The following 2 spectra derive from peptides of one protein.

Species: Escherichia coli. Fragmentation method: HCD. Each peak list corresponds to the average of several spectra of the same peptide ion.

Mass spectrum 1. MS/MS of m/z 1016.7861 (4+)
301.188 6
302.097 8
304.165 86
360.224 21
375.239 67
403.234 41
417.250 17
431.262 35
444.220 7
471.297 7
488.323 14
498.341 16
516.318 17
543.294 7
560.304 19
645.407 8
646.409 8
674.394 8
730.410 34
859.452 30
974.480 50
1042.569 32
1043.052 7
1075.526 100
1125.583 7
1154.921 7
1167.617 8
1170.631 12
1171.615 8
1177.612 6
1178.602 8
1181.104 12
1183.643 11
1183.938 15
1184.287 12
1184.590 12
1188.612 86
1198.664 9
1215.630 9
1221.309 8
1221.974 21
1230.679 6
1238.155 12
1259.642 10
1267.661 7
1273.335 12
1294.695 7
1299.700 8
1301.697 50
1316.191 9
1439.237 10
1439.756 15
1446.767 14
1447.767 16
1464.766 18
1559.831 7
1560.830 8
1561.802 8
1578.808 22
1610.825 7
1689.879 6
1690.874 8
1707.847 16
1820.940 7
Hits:
* FVGVLSAGINAASPNKELAKEFLENYLLTDEGLEAVNK 0.99
Peak assignments: internal-DEG (302.097), b3 (304.165), y3 (360.224), a4 (375.239), b4 (403.234), y4 (431.262), a5 (488.323), b5 (516.318), y5 (560.304), b7 (674.394), y7 (730.410), y8 (859.452), y9 (974.480), y10 (1075.526), y11 (1188.612), y34+++ (1221.309), b14-NH3 (1267.661), y36+++ (1273.335), y12 (1301.697), y25++ (1439.237), y25++ iso1 (1439.756), y13 (1464.766), y14 (1578.808), y29++ (1610.825), y15 (1707.847), y16 (1820.940)

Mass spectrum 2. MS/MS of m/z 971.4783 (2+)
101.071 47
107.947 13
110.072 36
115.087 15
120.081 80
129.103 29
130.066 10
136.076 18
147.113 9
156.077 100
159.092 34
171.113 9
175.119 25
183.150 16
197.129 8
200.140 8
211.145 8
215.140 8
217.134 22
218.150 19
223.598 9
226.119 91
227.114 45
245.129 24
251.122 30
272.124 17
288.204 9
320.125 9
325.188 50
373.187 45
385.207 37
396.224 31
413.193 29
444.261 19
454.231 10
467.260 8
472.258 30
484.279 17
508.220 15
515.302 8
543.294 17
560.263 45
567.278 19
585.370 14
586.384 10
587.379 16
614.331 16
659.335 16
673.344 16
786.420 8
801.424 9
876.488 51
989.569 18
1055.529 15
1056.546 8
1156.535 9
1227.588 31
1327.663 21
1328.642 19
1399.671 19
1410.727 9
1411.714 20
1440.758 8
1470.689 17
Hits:
* FPQVAATGDGPDIIFWAH 0.99
Peak assignments: imm(Q) (101.071), imm(H) (110.072), imm(F) (120.081), y1 (156.077), imm(W) (159.092), internal-VA (171.113), a2 (217.134), internal-PQ (226.119), y2 (227.114), b2 (245.129), internal-PQV (325.188), b3 (373.187), internal-PQVA (396.224), y3 (413.193), a4 (444.261), internal-PQVAA (467.260), b4 (472.258), a5 (515.302), b5 (543.294), y4 (560.263), b6 (614.331), y5 (673.344), y6 (786.420), y9 (1055.529), y9 iso1 (1056.546), b12 (1156.535), y11 (1227.588), y12 (1328.642), y13 (1399.671), y14 (1470.689)

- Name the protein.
  Maltose/maltodextrin-binding periplasmic protein (malE, P0AEX9).

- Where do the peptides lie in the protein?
  FPQVAATGDGPDIIFWAH (73-90), FVGVLSAGINAASPNKELAKEFLENYLLTDEGLEAVNK (284-321).

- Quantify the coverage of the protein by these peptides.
  The sequence coverage is 56 of 396 residues, equal to 14%.